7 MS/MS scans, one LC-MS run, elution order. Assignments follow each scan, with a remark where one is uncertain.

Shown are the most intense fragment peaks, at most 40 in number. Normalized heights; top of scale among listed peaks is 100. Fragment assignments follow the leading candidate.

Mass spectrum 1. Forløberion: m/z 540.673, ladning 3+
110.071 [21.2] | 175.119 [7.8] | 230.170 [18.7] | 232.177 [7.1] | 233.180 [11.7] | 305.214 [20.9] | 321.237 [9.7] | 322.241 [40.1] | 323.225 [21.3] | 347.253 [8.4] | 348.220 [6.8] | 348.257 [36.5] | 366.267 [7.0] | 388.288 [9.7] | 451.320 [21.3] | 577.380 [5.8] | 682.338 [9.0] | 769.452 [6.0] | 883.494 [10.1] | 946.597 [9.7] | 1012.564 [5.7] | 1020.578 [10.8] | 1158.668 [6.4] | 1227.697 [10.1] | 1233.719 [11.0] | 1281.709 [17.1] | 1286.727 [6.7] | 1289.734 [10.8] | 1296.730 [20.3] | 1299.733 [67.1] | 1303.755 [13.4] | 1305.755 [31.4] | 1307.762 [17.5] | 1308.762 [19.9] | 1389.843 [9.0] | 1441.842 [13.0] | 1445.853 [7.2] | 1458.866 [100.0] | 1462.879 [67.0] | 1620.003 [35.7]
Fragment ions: 451.320: y1 | 769.452: y5 | 883.494: y6 | 1620.003: precursor | 305.214: cleaved tag
Leading candidate: (+304.21)-K(+304.21)NGGGFK(+304.21)
Probability: 75%
Other candidates: other (prob. 25%)
Neutral mass: 1618.997 Da

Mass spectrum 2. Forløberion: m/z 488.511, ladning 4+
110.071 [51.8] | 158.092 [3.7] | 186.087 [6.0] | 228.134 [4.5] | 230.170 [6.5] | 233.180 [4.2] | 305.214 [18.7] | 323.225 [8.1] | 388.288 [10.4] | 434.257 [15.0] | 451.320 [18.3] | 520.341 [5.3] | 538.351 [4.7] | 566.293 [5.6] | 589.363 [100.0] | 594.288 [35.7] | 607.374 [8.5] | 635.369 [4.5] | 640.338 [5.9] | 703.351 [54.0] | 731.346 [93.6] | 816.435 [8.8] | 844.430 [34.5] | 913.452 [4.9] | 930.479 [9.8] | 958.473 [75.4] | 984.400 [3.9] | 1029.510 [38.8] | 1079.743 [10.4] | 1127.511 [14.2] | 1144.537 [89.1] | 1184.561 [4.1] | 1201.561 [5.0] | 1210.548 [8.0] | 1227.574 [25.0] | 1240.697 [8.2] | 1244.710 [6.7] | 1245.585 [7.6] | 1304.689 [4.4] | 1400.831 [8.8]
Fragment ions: 451.320: y1 | 538.351: y2 | 607.374: y3 | 434.257: b1 | 594.288: b2 | 731.346: b3 | 844.430: b4 | 958.473: b5 | 1029.510: b6 | 1144.537: b7 | 1245.585: b8 | 520.341: y2-H2O | 589.363: y3-H2O | 1127.511: b7-NH3 | 1227.574: b8-H2O | 566.293: a2 | 703.351: a3 | 816.435: a4 | 930.479: a5 | 158.092: int NA-CO | 186.087: int NA | 228.134: int LN | 110.071: H immonium | 305.214: cleaved tag
Leading candidate: (+304.21)-EC(+57.02)HLNADTVS(-18.01)SK(+304.21)
Probability: 70%
Other candidates: (+304.21)-EC(+57.02)HLNADTVSS(-18.01)K(+304.21) (prob. 15%); other (prob. 15%)
Positional isomers that this scan does not fully resolve.
Neutral mass: 1950.015 Da

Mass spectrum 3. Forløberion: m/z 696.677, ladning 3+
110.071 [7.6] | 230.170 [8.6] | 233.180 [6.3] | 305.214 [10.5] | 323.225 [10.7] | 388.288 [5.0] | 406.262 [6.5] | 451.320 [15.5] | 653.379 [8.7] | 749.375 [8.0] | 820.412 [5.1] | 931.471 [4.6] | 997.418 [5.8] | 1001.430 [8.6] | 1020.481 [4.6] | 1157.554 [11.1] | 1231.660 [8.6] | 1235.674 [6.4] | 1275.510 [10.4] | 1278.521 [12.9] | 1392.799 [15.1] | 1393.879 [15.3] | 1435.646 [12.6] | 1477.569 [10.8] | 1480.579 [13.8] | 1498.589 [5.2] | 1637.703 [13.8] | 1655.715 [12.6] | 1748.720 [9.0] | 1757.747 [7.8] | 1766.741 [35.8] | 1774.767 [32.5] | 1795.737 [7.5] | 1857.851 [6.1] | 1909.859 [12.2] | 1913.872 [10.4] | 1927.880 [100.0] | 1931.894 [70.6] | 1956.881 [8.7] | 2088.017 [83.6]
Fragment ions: 451.320: y1 | 653.379: y3 | 931.471: y5 | 406.262: b1 | 1157.554: b8 | 1435.646: b10 | 1637.703: b12 | 2088.017: precursor | 305.214: cleaved tag
Leading candidate: (+304.21)-TVGGIC(+57.02)QDYDSDK(+304.21) + a sodium ion in place of a proton (+21.982 Da) (site open)
Probability: 40%
Other candidates: other (prob. 60%)
Neutral mass: 2087.009 Da

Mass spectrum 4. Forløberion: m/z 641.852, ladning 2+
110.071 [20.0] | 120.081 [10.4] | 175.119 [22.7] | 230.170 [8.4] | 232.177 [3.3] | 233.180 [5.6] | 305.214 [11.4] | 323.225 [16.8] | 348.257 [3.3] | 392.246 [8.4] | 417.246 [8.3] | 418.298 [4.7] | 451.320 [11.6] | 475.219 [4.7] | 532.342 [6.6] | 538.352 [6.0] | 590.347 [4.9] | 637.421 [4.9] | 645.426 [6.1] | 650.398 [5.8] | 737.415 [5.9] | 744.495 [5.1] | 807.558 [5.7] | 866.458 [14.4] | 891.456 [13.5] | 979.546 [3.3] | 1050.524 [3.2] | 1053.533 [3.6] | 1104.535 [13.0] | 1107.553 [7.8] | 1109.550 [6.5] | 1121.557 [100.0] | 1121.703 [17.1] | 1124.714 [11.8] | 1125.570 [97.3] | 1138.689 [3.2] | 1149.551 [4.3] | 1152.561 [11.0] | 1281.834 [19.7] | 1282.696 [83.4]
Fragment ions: 175.119: y1 | 417.246: y3 | 891.456: y7 | 392.246: b1 | 590.347: b3 | 737.415: b4 | 866.458: b5 | 979.546: b6 | 1282.696: precursor | 120.081: F immonium | 305.214: cleaved tag
Leading candidate: (+304.21)-SPTFELER
Probability: 99%
Formula: C51[13C]7H92N12[15N]2O18
Share of listed intensity explained: 31%
Neutral mass: 1281.689 Da
Stretches of unproven order: P2-T3

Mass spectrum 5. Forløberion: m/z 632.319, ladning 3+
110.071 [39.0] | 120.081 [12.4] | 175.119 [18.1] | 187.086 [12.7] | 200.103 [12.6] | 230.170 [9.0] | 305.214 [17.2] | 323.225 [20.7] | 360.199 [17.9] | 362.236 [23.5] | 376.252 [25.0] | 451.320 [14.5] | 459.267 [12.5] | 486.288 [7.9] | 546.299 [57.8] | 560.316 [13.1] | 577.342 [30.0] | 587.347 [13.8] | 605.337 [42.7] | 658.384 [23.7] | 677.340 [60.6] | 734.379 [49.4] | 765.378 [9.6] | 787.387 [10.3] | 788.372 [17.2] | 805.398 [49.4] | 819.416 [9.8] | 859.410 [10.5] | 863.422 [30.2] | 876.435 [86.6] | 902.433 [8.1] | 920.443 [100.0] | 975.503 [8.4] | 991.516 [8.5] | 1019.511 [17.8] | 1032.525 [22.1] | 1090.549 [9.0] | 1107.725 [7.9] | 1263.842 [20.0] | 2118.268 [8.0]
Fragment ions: 175.119: y1 | 360.199: y3 | 459.267: y4 | 546.299: y5 | 677.340: y6 | 805.398: y7 | 876.435: y8 | 975.503: y9 | 1032.525: y10 | 362.236: b1 | 734.379: b3 | 863.422: b4 | 920.443: b5 | 1019.511: b6 | 1090.549: b7 | 787.387: y7-H2O | 788.372: y7-NH3 | 859.410: y8-NH3 | 902.433: b5-H2O | 991.516: a6 | 200.103: int AQ | 305.214: cleaved tag
Leading candidate: (+304.21)-GWE(+57.02)EGVAQMSVGQR
Probability: 30%
Other candidates: other (prob. 70%)
Neutral mass: 1893.935 Da

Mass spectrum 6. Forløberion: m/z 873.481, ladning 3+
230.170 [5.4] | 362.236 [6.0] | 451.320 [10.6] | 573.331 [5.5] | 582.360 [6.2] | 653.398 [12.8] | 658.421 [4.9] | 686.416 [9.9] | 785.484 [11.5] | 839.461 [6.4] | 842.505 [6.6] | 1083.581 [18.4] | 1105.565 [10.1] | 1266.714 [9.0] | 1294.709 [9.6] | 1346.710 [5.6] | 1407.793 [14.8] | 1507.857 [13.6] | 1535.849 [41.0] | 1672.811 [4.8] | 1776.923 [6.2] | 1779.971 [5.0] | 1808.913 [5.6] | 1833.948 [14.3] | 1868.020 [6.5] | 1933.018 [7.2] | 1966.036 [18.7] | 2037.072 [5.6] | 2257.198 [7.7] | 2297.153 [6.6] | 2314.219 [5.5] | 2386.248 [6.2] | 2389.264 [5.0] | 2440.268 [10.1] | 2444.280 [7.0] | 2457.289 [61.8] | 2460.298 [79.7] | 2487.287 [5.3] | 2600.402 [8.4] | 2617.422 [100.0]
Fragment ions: -
Leading candidate: unknown
Neutral mass: 2617.421 Da

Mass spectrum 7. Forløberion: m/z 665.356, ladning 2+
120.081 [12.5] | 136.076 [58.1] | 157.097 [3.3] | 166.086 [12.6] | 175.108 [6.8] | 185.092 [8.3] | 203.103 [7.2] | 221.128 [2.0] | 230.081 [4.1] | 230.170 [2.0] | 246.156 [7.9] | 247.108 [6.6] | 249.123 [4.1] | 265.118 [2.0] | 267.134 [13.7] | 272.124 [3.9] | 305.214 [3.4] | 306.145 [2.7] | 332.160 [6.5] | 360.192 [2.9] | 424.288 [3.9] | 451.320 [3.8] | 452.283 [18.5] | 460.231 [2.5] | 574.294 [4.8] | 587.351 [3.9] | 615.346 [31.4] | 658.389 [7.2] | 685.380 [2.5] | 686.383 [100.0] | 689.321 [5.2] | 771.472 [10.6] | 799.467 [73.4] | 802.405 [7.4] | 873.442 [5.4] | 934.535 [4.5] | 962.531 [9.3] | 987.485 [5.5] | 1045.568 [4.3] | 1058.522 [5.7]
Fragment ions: 166.086: y1 | 267.134: y2 | 452.283: b1 | 615.346: b2 | 686.383: b3 | 799.467: b4 | 962.531: b5 | 249.123: y2-H2O | 1045.568: b6-H2O | 424.288: a1 | 587.351: a2 | 658.389: a3 | 771.472: a4 | 934.535: a5 | 175.108: int TT-CO | 185.092: int TT-H2O | 203.103: int TT | 247.108: int YT-H2O | 265.118: int YT | 120.081: F immonium | 136.076: Y immonium | 305.214: cleaved tag
Leading candidate: (+304.21)-FYALYTTF
Probability: 99%
Formula: C61[13C]7H93N9[15N]2O16
Share of listed intensity explained: 84%
Neutral mass: 1328.697 Da
Stretches of unproven order: none

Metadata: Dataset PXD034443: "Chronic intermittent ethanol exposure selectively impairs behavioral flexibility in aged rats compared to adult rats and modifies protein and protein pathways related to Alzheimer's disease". Taxon: Rattus norvegicus. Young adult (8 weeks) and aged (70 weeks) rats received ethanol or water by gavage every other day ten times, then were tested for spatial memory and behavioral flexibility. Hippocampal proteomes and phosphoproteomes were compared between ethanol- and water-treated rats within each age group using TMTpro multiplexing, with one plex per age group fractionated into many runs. Sample details: material: hippocampus; time: aged (70 weeks old at start); tmt mix: ethanol gavage and water gavage rats; fraction: 19. Proteins were subjected to digestion with trypsin. Recorded on Q Exactive HF.